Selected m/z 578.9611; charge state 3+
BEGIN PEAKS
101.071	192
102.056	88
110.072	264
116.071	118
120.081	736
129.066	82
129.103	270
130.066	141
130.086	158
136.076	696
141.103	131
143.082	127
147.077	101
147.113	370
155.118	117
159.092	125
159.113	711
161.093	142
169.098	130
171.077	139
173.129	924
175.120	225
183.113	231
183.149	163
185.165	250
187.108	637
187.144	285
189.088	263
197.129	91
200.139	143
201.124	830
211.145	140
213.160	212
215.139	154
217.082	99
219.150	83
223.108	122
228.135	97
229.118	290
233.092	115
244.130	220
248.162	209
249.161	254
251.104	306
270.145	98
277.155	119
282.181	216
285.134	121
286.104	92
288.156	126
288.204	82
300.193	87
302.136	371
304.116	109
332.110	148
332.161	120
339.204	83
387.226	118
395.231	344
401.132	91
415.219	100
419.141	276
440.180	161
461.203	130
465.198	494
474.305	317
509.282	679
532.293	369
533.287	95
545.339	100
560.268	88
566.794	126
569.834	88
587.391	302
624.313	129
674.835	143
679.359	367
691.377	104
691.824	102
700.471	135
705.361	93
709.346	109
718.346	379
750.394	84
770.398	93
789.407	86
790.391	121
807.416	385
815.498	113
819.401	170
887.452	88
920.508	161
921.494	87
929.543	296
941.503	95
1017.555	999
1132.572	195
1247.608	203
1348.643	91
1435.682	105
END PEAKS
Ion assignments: 147.113 = y1, 248.162 = y2, 395.231 = y3, 532.293 = y4, 679.359 = y5, 807.416 = y6, 920.508 = y7, 1017.555 = y8, 509.282 = y8 2+, 1132.572 = y9, 566.794 = y9 2+, 1247.608 = y10, 624.313 = y10 2+, 1348.643 = y11, 674.835 = y11 2+, 1435.682 = y12, 718.346 = y12 2+, 187.108 = b2, 300.193 = b3, 387.226 = b4, 129.103 = y1-H2O, 130.086 = y1-NH3, 116.071 = y2-NH3 2+, 789.407 = y6-H2O, 790.391 = y6-NH3, 709.346 = y12-H2O 2+, 169.098 = b2-H2O, 282.181 = b3-H2O, 159.113 = a2, 161.093 = internal ST-CO, 171.077 = internal ST-H2O, 173.129 = internal SL-CO, 183.113 = internal SL-H2O, 183.149 = internal PL-CO, 189.088 = internal ST, 201.124 = internal SL, 211.145 = internal PL, 217.082 = internal TD, 270.145 = internal SLS-H2O, 285.134 = internal FH, 286.104 = internal STD-H2O, 288.156 = internal SLS, 304.116 = internal STD, 332.110 = internal TDD, 339.204 = internal PLQ, 419.141 = internal STDD, 770.398 = internal PLQFHF, 101.071 = Imm-Q, 110.072 = Imm-H, 120.081 = Imm-F
Putative peptide: VSLSTDDPLQFHFTK
Estimated confidence: confident, 99%
Mods: none; Calculated monoisotopic mass: 1733.8625 Da; Precursor mass error: -0.6 ppm; Share of listed intensity explained: 61%; Bond coverage: 13 of 14; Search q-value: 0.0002; Neutral mass: 1733.861 Da; Cleavage: one end was not made by the enzyme; Order not shown by the fragments: V1-S2

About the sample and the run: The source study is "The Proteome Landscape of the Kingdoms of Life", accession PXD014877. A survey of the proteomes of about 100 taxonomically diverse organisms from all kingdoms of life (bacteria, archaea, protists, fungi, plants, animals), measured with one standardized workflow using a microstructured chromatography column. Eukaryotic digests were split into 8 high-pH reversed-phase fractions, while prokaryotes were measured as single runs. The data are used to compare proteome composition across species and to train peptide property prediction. The sample: organism: Gallus gallus; fraction: high-pH fraction 7. Protein cleavage by trypsin. MS2 spectra: HCD, acquired on Q Exactive.